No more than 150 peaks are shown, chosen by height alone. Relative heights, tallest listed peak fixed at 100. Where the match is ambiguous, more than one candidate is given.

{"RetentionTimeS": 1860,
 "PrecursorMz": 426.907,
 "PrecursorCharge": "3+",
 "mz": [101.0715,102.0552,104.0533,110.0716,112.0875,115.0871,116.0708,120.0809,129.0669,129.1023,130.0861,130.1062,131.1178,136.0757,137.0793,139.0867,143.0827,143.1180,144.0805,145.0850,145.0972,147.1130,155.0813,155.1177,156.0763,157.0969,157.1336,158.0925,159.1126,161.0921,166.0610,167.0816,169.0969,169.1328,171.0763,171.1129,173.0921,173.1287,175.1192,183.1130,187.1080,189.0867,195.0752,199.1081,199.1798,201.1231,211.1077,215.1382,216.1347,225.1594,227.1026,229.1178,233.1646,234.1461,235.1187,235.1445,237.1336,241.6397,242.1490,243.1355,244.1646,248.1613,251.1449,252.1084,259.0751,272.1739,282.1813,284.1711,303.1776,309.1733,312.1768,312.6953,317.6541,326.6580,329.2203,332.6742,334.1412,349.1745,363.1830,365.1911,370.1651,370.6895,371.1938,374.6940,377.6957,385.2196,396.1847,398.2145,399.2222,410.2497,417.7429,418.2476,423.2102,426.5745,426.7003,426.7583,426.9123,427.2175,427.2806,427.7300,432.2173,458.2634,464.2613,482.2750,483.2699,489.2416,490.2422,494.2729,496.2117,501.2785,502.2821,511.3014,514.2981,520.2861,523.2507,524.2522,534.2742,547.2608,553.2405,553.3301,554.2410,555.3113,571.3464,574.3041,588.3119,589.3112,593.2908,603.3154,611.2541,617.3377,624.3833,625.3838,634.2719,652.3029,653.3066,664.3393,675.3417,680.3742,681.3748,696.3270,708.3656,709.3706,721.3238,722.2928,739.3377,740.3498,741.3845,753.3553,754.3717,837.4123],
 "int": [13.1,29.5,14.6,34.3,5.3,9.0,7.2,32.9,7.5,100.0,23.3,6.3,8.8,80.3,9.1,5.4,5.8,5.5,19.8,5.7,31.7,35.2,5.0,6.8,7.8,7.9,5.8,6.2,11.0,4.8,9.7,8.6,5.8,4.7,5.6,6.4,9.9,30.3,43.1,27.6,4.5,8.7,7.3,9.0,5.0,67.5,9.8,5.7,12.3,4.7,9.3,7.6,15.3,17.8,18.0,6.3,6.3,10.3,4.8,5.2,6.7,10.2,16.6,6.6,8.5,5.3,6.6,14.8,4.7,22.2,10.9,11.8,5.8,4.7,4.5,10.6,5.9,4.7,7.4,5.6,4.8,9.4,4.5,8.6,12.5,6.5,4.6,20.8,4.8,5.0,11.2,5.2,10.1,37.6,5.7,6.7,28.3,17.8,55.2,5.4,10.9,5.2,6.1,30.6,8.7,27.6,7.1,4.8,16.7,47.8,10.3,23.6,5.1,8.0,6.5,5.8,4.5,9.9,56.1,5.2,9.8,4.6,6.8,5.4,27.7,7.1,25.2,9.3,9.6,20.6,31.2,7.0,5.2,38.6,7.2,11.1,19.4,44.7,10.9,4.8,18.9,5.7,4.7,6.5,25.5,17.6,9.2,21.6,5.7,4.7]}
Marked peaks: 147.1130 y1 | 248.1613 y2 | 385.2196 y3 | 482.2750 y4 | 241.6397 y4^2+ | 708.3656 y6 | 837.4123 y7 | 201.1231 b2 | 329.2203 b3 | 571.3464 b5 | 129.1023 y1-H2O | 130.0861 y1-NH3 | 116.0708 y2-NH3^2+ | 464.2613 y4-H2O | 574.3041 y10-H2O^2+ | 183.1130 b2-H2O | 553.3301 b5-H2O | 173.1287 a2 | 102.0552 E immonium | 110.0716 H immonium | 130.1062 y1-H2O isotope | 709.3706 y6 isotope
Proposed peptide: LSKLEPEPHTK
Confidence: very strong, 99%
Alternatives: nothing close
Mods: none; Calculated monoisotopic mass: 1277.6980 Da; Matched intensity: 23%; Cleavages seen: 8 of 10; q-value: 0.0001; Protein's organism: Mus musculus

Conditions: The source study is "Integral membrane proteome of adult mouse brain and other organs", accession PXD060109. In terms of species, the sample is from Mus musculus. The sample: genotype: wild type; material: intestine; extract: integral membrane fraction (carbonate-extracted); time: adult. The digestion used trypsin.